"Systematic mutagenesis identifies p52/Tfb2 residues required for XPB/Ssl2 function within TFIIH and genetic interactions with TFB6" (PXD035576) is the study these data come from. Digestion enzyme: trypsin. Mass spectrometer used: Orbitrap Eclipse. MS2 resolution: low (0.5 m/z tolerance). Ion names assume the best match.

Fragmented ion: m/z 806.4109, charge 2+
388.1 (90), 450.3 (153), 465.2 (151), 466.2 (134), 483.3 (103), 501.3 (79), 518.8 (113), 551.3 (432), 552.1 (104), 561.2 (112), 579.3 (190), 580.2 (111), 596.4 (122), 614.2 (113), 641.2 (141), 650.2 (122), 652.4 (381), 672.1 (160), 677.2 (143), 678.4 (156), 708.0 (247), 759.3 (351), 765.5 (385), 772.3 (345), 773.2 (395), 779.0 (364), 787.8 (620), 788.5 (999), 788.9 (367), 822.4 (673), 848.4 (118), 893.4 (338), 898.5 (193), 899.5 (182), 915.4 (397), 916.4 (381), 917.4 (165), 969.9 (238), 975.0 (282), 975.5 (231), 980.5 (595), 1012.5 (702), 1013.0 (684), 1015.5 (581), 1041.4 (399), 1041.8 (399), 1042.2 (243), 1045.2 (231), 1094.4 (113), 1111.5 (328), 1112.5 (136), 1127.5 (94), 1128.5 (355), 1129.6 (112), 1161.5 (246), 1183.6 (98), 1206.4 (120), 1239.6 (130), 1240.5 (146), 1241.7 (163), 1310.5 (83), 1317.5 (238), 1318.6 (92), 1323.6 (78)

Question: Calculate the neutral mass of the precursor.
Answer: With 1.00728 as the proton mass, (m/z − 1.00728) × 2 = 1610.807 Da.

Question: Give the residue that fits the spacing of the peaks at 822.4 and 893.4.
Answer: It works out to 71.0, which fits alanine (A) (residue mass 71.0).

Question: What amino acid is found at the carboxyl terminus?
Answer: Arginine, symbol R.

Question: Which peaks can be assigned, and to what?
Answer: 388.1 = y3 | 551.3 = y4 | 652.4 = y5 | 765.5 = y6 | 822.4 = y7 | 893.4 = y8 | 980.5 = y9 | 1111.5 = y10 | 1239.6 = y12 | 1310.5 = y13 | 501.3 = b6 | 1323.6 = b14 | 483.3 = b6-H2O | 614.2 = b7-H2O | 552.1 = y4 isotope | 1112.5 = y10 isotope

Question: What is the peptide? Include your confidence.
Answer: STLAGAMSAGLTYVNR (prob. 0.99)

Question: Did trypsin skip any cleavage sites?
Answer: None present.